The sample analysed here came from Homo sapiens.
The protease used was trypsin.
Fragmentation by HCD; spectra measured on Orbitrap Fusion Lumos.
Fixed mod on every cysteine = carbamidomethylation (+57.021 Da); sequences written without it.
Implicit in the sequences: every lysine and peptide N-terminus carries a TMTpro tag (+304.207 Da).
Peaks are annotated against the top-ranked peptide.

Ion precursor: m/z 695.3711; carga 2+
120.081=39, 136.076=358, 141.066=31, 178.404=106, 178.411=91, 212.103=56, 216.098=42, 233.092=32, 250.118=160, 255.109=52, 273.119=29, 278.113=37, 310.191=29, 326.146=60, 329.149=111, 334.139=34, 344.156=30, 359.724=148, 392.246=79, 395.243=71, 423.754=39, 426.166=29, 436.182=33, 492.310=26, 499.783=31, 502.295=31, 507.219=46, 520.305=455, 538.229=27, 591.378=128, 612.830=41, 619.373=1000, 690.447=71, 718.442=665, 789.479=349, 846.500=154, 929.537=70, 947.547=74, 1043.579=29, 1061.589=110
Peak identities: {"120.081": "immonium F", "136.076": "immonium Y", "216.098": "TN internal", "250.118": "NY-CO internal", "255.109": "GTN-H2O internal", "273.119": "GTN internal", "278.113": "NY internal", "329.149": "y2+", "344.156": "AGTN internal", "392.246": "b1+", "426.166": "y3-NH3+", "436.182": "GTNY internal", "492.310": "a2+", "502.295": "b2-H2O+", "520.305": "b2+", "591.378": "a3+", "619.373": "b3+", "690.447": "a4+", "718.442": "b4+", "789.479": "b5+", "846.500": "b6+", "929.537": "b7-H2O+", "947.547": "b7+", "1043.579": "b8-H2O+", "1061.589": "b8+"}
Possible peptides:
1. SQVVAGTNYF (confidence 99%)
PTMs: only the fixed ones
Formula: C57[13C]7H97N13[15N]2O19
Calculated mass: 1388.7261 Da
Share of listed intensity explained: 83%
Bonds covered: 8 of 9
Protein: Cystatin-B (CSTB, P04080)
Location: 45-54
Observed mass: 1388.728 Da